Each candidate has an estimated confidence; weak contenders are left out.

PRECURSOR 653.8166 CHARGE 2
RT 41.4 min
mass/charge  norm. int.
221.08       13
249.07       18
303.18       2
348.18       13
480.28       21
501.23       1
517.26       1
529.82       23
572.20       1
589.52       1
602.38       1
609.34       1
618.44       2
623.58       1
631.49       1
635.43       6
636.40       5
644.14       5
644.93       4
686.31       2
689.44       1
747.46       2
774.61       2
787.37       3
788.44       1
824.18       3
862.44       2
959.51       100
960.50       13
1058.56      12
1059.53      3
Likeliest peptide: TFVPDETLNDR, 99%
PTMs: none
Elemental formula: C56H87N15O21
Theoretical neutral mass: 1305.6201 Da
Intensity explained: 83%
Bonds covered: 4 of 10
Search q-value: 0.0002
Precursor neutral mass: 1305.619 Da
Labelled peaks:
959.51,y8
529.82,y9++
480.28,y8++
249.07,b2
960.50,y8 iso1
221.08,a2
348.18,b3
1058.56,y9
1059.53,y9 iso1
862.44,y7
689.44,b6

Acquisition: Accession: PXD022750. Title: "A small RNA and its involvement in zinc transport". Sample source (organism): Haloferax volcanii. Digestion of the proteins employed trypsin. For these measurements the instrument was LTQ Orbitrap Velos and fragmentation was done by CID. Fragment m/z values are accurate only to about 0.5.